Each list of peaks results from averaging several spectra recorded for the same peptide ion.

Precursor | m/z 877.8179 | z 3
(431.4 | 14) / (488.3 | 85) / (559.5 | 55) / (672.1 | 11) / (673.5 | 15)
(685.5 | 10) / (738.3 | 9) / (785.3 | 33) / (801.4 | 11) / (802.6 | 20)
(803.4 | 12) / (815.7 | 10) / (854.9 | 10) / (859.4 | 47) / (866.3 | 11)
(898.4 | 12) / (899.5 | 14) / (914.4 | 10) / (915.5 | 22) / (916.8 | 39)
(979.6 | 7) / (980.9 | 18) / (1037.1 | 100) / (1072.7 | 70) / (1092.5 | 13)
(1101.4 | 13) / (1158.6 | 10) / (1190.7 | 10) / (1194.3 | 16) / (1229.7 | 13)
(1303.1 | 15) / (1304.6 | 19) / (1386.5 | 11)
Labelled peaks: 488.3 [y5] | 559.5 [y6] | 801.4 [y8] | 914.4 [y9] | 785.3 [b8] | 898.4 [b9] | 1190.7 [b11] | 738.3 [b14^2] | 859.4 [b16^2] | 980.9 [b18^2] | 1037.1 [b19^2] | 1072.7 [b20^2] | 1158.6 [b22^2] | 431.4 [y4 or b4] | 1101.4 [y21^2 or b21^2]
Rank 1: APVYLAAVLEYLTAEILELAGNAAR [0.90]
Modified residues: none; Molecular formula: C121H195N29O36; Monoisotopic mass: 2630.4320 Da; Matched intensity: 65%; Bonds covered: 10 of 24; Order not fixed by the main ion series: A1-V8, E10-Y11, L12-A14, E15-I16, G21-N22, A23-R25

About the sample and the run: The sample originates from Rattus norvegicus. Peptides were fragmented with CID. MS2 resolution: low (0.5 m/z tolerance).